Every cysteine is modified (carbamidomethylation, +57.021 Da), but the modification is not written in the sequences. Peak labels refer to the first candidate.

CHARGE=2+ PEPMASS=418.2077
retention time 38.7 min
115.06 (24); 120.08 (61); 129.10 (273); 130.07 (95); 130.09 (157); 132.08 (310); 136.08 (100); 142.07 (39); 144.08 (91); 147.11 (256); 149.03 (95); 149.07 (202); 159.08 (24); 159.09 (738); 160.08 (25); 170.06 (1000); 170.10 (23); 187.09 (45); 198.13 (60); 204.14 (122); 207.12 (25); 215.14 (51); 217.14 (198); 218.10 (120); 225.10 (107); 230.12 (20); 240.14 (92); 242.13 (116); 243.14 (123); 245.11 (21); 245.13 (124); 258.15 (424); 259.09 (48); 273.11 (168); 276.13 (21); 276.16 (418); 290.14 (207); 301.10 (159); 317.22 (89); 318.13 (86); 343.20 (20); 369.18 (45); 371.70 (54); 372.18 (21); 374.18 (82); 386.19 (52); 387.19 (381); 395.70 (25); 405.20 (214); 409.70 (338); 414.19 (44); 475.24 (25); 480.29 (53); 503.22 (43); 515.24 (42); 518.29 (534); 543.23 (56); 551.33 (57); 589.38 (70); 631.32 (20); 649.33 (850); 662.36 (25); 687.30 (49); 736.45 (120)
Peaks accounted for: {"147.11": "y1", "276.16": "y2", "405.20": "y3", "518.29": "y4", "649.33": "y5", "318.13": "b2", "129.10": "y1-H2O", "130.09": "y1-NH3", "258.15": "y2-H2O", "387.19": "y3-H2O", "631.32": "y5-H2O", "290.14": "a2", "409.70": "precursor-NH3++", "215.14": "int IE-CO", "217.14": "int MI-CO", "243.14": "int IE", "245.13": "int MI", "259.09": "int EE", "372.18": "int IEE", "374.18": "int MIE", "503.22": "int MIEE", "159.09": "imm W"}
Candidate: WMIEEK (70%); or WMLEEK (30%)
These differ only by I and L, which have the same mass.
Neutral mass: 834.401 Da

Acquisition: Origin (species): Homo sapiens. Digestion: trypsin. Dissociation method: HCD.